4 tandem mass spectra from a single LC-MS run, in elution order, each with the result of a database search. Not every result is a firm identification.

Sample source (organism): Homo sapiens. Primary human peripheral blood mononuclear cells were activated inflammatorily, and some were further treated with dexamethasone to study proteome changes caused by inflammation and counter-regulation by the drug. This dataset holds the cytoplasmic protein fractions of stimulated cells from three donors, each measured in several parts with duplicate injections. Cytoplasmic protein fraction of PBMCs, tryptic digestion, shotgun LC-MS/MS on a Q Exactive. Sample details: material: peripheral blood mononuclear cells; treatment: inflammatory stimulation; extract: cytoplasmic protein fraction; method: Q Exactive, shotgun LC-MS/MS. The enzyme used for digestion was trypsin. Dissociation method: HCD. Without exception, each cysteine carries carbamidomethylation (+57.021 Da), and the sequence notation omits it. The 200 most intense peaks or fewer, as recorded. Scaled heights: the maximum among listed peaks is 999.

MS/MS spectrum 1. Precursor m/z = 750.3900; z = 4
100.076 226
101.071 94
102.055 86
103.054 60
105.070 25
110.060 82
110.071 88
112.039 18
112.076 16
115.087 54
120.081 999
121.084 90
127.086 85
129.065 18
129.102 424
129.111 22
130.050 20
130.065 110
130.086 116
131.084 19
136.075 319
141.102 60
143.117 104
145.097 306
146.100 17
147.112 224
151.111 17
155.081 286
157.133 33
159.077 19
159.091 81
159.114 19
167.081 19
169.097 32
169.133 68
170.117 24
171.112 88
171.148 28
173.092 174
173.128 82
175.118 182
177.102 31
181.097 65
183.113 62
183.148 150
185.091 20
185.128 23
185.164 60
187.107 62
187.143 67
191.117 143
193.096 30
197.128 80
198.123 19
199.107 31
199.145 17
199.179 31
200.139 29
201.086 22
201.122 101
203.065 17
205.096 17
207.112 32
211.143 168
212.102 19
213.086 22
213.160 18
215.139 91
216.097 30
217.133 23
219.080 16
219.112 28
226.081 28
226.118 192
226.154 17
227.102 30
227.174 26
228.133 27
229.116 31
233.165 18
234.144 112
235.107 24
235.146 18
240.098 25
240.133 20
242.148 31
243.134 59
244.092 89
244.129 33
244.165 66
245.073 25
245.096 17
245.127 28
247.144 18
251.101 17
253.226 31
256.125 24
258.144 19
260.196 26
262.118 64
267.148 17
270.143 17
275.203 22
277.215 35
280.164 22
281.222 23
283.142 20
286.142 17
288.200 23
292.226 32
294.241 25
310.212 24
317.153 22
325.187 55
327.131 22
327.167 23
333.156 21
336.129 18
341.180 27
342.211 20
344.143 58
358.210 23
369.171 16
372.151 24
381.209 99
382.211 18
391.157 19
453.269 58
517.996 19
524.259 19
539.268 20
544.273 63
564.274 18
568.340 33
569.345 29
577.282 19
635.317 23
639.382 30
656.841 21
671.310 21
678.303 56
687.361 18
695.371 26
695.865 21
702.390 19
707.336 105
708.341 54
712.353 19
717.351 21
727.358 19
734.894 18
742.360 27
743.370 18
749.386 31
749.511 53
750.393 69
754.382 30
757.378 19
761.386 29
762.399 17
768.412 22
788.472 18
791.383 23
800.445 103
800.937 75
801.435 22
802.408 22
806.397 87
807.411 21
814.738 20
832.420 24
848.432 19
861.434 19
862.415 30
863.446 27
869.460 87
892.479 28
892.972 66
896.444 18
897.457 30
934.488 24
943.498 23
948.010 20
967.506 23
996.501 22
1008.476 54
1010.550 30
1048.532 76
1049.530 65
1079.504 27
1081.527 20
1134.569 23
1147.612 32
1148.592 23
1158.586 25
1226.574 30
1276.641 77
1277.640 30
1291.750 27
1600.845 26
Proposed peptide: ATAFNEQVDKFFPLIEVNKVYYFSK via the M+1 peak
Est. probability: 75%
Close rivals: ATAFN(deam)EQVDKFFPLIEVNKVYYFSK (10%); ATAFNEQ(deam)VDKFFPLIEVNKVYYFSK (5%)
Source protein: Replication protein A 70 kDa DNA-binding subunit (RPA1, P27694) | Residues: 235-259 | Protein's organism: Homo sapiens
Peak assignments under the best match: imm Q = 101.071 | imm E = 102.055 | imm F = 120.081 | imm F isotope = 121.084 | y1-H2O+ = 129.102 | y1-NH3+ = 130.086 | imm Y = 136.075 | a2+ = 145.097 | a2+ isotope = 146.100 | y1+ = 147.112 | b2-H2O+ = 155.081 | b2+ = 173.092 | internal PL-CO = 183.148 | internal AF-CO = 191.117 | internal LI-CO = 199.179 | internal QV-CO = 200.139 | internal EV-CO = 201.122 | internal FS-CO = 207.112 | internal PL = 211.143 | internal IE-CO = 215.139 | internal NE-CO = 216.097 | internal FP-CO = 217.133 | internal AF = 219.112 | internal NE-H2O = 226.081 | b3-H2O+ = 226.118 | internal LI = 227.174 | internal QV = 228.133 | internal EV = 229.116 | y2+ = 234.144 | internal FS = 235.107 | y2+ isotope = 235.146 | internal IE = 243.134 | internal NE = 244.092 | b3+ = 244.129 | internal FP = 245.127 | internal FN = 262.118 | internal YY = 327.131 | internal AFN = 333.156 | internal VNK = 342.211 | internal FPL = 358.210 | internal NEQ = 372.151 | y3+ = 381.209 | y3+ isotope = 382.211 | internal FNE = 391.157 | internal PLIE = 453.269 | y4+ = 544.273 | y11++ = 695.371 | y5+ = 707.336 | y5+ isotope = 708.341 | y13++ = 800.445 | y6+ = 806.397 | b15++ = 861.434 | y7+ = 934.488 | y8+ = 1048.532 | y8+ isotope = 1049.530 | y9+ = 1147.612 | y10+ = 1276.641 | y10+ isotope = 1277.640

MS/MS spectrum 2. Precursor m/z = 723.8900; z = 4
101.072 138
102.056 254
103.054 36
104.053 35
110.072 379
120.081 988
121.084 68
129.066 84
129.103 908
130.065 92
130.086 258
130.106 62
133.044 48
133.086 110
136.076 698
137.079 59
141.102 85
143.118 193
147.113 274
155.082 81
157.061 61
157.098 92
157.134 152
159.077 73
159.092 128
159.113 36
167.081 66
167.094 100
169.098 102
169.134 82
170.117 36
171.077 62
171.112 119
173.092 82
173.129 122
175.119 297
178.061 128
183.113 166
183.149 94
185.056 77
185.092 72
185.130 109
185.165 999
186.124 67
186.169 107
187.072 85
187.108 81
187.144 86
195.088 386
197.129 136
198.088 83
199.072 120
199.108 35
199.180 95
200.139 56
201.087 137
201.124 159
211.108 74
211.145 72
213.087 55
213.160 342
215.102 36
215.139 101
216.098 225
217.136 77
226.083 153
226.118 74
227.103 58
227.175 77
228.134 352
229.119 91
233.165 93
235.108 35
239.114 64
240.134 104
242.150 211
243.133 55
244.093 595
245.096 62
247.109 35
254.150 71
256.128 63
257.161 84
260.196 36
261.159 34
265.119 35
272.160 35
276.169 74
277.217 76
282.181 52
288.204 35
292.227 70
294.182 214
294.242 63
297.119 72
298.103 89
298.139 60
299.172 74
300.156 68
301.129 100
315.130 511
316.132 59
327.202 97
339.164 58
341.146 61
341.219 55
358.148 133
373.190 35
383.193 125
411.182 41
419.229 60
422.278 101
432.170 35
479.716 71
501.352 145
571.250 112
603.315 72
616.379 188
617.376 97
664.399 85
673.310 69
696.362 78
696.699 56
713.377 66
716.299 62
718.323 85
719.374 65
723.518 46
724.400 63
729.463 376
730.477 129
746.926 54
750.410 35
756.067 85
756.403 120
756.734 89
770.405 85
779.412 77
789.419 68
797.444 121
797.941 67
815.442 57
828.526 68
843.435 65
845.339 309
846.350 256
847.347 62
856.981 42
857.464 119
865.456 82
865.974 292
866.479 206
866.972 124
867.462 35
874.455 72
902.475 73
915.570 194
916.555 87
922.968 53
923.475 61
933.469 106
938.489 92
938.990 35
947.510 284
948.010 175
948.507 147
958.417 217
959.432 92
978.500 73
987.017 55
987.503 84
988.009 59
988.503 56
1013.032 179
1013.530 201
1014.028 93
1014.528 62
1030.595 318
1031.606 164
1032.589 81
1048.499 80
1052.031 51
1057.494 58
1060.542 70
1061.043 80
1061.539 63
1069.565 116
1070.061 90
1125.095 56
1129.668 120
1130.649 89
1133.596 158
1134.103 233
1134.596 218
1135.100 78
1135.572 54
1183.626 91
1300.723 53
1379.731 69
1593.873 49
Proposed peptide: VLNEAVGALMYHTITLTREDLEKFK via the M+1 peak
Est. probability: 90%
Close rivals: none found
Explained intensity: 45% | Cleavages seen: 14 of 24 | Source protein: C-terminal-binding protein 1 (CTBP1, Q13363) | Residues: 66-90 | Protein's organism: Homo sapiens
Peak assignments: imm E = 102.056 | imm M = 104.053 | imm H = 110.072 | imm F = 120.081 | imm F isotope = 121.084 | y1-H2O+ = 129.103 | y1-NH3+ = 130.086 | y1-H2O+ isotope = 130.106 | imm Y = 136.076 | imm Y isotope = 137.079 | y1+ = 147.113 | a2+ = 185.165 | a2+ isotope = 186.169 | b2+ = 213.160 | internal AVG = 228.134 | internal GAL = 242.150 | y2-H2O+ = 276.169 | y2+ = 294.182 | internal NEA-H2O = 297.119 | internal AVGA = 299.172 | internal EAV = 300.156 | internal NEA = 315.130 | internal NEA isotope = 316.132 | b3+ = 327.202 | internal VGAL = 341.219 | internal GALM = 373.190 | y3+ = 422.278 | internal MYH = 432.170 | y5+ = 664.399 | y17+++ = 713.377 | parent-NH3++++ = 719.374 | y12++ = 746.926 | y19+++ = 756.067 | y19+++ isotope = 756.403 | y19+++ 2nd isotope = 756.734 | y13++ = 797.444 | y13++ isotope = 797.941 | y14-H2O++ = 856.981 | y14-NH3++ = 857.464 | y14++ = 865.974 | y14++ isotope = 866.479 | y15-H2O++ = 938.489 | y15-H2O++ isotope = 938.990 | y15++ = 947.510 | y15++ isotope = 948.010 | y15++ 2nd isotope = 948.507 | y16++ = 1013.032 | y16++ isotope = 1013.530 | y16++ 2nd isotope = 1014.028 | y16++ 3rd isotope = 1014.528 | y17++ = 1069.565 | y17++ isotope = 1070.061 | y19-NH3++ = 1125.095 | y19++ = 1133.596 | y19++ isotope = 1134.103 | y19++ 2nd isotope = 1134.596 | y19++ 3rd isotope = 1135.100 | y11+ = 1379.731 | y13+ = 1593.873

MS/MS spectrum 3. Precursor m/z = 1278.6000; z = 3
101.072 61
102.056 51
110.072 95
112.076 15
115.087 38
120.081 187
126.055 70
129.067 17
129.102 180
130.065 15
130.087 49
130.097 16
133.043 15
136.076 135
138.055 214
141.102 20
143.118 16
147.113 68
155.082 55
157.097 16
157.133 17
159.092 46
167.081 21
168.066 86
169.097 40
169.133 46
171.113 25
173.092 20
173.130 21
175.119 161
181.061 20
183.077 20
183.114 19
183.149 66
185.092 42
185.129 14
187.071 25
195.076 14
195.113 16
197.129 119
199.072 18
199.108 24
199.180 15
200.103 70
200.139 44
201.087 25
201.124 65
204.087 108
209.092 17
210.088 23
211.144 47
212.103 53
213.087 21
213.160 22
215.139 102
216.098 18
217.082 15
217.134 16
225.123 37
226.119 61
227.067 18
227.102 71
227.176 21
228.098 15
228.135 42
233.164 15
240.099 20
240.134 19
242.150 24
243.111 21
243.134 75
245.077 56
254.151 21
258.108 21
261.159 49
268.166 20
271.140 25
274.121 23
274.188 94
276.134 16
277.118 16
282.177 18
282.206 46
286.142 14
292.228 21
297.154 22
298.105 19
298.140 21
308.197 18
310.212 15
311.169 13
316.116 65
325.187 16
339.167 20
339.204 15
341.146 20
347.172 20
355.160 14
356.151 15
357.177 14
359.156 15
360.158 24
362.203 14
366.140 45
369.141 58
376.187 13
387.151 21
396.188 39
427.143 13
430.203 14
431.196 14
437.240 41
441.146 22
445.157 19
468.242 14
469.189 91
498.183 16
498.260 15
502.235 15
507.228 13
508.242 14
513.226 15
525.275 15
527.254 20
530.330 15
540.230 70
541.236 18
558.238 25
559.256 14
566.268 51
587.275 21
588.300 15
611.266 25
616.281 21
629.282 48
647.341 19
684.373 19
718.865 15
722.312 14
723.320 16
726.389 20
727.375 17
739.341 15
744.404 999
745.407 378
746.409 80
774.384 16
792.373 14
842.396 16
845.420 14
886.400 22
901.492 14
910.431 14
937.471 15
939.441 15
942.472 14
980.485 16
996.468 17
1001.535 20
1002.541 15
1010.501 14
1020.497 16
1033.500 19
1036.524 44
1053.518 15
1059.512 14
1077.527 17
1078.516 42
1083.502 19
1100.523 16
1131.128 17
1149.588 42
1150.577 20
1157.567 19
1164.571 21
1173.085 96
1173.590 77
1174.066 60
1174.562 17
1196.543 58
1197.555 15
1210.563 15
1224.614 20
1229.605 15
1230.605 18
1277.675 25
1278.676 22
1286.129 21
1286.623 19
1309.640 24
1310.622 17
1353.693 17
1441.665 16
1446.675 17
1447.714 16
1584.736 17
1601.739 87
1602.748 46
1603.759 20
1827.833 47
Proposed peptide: EIEDAAQFATADPEPPLEELGYHIYSSDPPFEVR via the M+1 peak
Est. probability: 90%
Close rivals: none found
Explained intensity: 52% | Cleavages seen: 12 of 33 | Source protein: Pyruvate dehydrogenase E1 component subunit alpha, somatic form, mitochondrial (PDHA1, P08559) | Residues: 345-378 | Protein's organism: Homo sapiens
Peak assignments: imm Q = 101.072 | a1+ = 102.056 | imm H = 110.072 | imm F = 120.081 | imm Y = 136.076 | internal LG-CO = 143.118 | internal AT-H2O = 155.082 | internal LG = 171.113 | internal AT = 173.092 | y1+ = 175.119 | internal PL-CO = 183.149 | internal DP-CO = 185.092 | internal DA = 187.071 | internal PP = 195.113 | internal PE-CO = 199.108 | internal AQ = 200.103 | internal PE-H2O = 209.092 | internal PL = 211.144 | internal DP = 213.087 | a2+ = 215.139 | internal ED-CO = 217.082 | b2-H2O+ = 225.123 | internal ED-H2O = 227.067 | internal PE = 227.102 | b2+ = 243.134 | internal ED = 245.077 | internal DAA = 258.108 | internal AAQ = 271.140 | y2+ = 274.188 | internal QF = 276.134 | internal FE = 277.118 | internal EDA-H2O = 298.105 | internal PPL = 308.197 | internal EDA = 316.116 | internal AQF = 347.172 | internal ATAD = 359.156 | internal FEV = 376.187 | internal EDAA = 387.151 | internal EPPL = 437.240 | b4-H2O+ = 469.189 | y9-H2O++ = 508.242 | b5-H2O+ = 540.230 | b5-H2O+ isotope = 541.236 | b5+ = 558.238 | b6-H2O+ = 611.266 | b6+ = 629.282 | y5+ = 647.341 | y6-H2O+ = 726.389 | y6-NH3+ = 727.375 | b7-H2O+ = 739.341 | y6+ = 744.404 | y6+ isotope = 745.407 | y6+ 2nd isotope = 746.409 | y7-NH3+ = 842.396 | b8-H2O+ = 886.400 | y9+ = 1033.500 | y20-NH3++ = 1164.571 | y20++ = 1173.085 | y20++ isotope = 1173.590 | y10+ = 1196.543 | y32+++ = 1197.555 | y22++ = 1286.129 | y22++ isotope = 1286.623 | y11+ = 1309.640 | b24-NH3++ = 1310.622 | b29-H2O++ = 1584.736

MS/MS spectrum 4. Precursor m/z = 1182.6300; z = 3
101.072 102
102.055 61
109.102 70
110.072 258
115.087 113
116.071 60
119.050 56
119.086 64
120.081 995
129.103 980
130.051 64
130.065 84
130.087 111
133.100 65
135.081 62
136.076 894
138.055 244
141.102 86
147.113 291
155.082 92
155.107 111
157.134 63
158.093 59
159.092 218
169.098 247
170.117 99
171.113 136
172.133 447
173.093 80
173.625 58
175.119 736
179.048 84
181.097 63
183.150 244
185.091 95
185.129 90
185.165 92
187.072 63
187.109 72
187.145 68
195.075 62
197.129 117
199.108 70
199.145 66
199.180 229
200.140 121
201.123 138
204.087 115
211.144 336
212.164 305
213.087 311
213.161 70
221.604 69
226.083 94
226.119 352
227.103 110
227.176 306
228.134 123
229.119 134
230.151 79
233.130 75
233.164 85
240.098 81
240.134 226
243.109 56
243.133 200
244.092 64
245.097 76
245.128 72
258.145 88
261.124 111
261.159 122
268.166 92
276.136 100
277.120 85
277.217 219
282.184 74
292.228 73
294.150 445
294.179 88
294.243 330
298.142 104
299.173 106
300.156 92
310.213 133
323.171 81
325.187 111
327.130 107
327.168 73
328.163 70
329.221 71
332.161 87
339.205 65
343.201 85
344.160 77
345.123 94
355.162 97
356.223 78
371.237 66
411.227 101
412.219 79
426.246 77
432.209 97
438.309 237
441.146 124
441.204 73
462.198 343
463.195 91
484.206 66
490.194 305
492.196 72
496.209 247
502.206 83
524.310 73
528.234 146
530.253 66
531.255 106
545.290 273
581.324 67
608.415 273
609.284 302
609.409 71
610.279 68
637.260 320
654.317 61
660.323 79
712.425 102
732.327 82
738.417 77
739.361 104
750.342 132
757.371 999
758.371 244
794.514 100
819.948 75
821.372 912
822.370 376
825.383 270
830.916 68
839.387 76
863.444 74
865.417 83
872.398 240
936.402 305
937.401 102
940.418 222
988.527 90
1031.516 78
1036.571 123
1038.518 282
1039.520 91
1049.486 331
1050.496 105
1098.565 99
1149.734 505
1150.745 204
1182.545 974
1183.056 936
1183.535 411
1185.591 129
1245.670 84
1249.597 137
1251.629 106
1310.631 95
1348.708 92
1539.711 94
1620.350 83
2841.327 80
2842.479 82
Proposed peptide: LLESVGLKPIVPDGGYFIIADVSLLDPDLSDM(ox)K
Est. probability: 90%
Close rivals: none found
Explained intensity: 38% | Cleavages seen: 11 of 32 | Source protein: Kynurenine--oxoglutarate transaminase 3 (KYAT3, Q6YP21) | Residues: 356-388 | Protein's organism: Homo sapiens
Peak assignments: imm E = 102.055 | imm F = 120.081 | y1-H2O+ = 129.103 | y1-NH3+ = 130.087 | imm Y = 136.076 | y1+ = 147.113 | a2+ = 199.180 | b2+ = 227.176 | y2-CH4SO+ = 230.151 | y2-H2O+ = 276.136 | y2-NH3+ = 277.120 | y2+ = 294.150 | internal IAD = 300.156 | internal PIV = 310.213 | internal PDGG = 327.130 | b3+ = 356.223 | y4-CH4SO+ = 432.209 | internal KPIV = 438.309 | internal PDGGY = 490.194 | y4+ = 496.209 | b5-H2O+ = 524.310 | internal PDLSD = 528.234 | internal PDGGYF = 637.260 | y6-CH4SO+ = 660.323 | b7+ = 712.425 | y7-CH4SO+ = 757.371 | y7-CH4SO+ isotope = 758.371 | y7+ = 821.372 | y7+ isotope = 822.370 | y8-CH4SO+ = 872.398 | y8+ = 936.402 | y8+ isotope = 937.401 | y9+ = 1049.486 | y9+ isotope = 1050.496 | y10-CH4SO+ = 1098.565 | b11+ = 1149.734 | b11+ isotope = 1150.745 | y11+ = 1249.597